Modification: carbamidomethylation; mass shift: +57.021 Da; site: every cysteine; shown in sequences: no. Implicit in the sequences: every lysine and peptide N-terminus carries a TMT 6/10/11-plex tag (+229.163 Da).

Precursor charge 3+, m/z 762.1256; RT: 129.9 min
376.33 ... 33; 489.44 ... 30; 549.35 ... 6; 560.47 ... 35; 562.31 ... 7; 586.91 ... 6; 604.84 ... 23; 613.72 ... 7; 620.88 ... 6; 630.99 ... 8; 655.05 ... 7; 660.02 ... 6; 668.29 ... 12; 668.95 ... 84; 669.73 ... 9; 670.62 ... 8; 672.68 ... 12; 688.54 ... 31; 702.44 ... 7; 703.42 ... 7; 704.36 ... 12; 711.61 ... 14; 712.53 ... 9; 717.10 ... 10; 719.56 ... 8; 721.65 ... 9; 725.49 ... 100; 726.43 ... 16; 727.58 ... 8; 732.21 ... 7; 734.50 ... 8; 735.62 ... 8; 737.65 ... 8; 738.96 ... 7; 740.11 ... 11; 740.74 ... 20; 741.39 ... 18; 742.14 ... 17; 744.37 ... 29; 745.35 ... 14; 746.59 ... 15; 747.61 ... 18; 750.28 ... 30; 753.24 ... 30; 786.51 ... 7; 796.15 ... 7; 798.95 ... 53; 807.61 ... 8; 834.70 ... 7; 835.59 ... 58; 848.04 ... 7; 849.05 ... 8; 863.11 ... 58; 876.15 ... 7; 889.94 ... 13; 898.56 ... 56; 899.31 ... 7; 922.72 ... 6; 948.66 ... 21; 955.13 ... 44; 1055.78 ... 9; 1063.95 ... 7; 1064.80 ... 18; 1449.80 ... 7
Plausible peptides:
  KAYATSQQIFQAIK [99%]
Precursor error: -0.4 ppm; Protein: MICOS complex subunit Mic27 (Apool, Q78IK4); Protein's organism: Mus musculus; Neutral mass: 2283.355 Da
Fragment matches:
mz,ion
376.33,y1
489.44,y2
560.47,y3
688.54,y4
835.59,y5
948.66,y6
604.84,b7^2+
668.95,b8^2+
1449.80,b9
725.49,b9^2+
798.95,b10^2+
863.11,b11^2+
898.56,b12^2+
955.13,b13^2+
660.02,b8-18^2+

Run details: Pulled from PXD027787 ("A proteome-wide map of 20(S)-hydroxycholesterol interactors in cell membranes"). Sample source (organism): Mus musculus. Sample conditions: strain: NIH3T3; material: cell lysate; extract: biotinylated 20(S)-hydroxycholesterol probe pulldown; method: TMT6plex labelling, real-time search. Peptides were generated by digestion with trypsin. Ions fragmented via CID. MS2 resolution: low (0.5 m/z tolerance).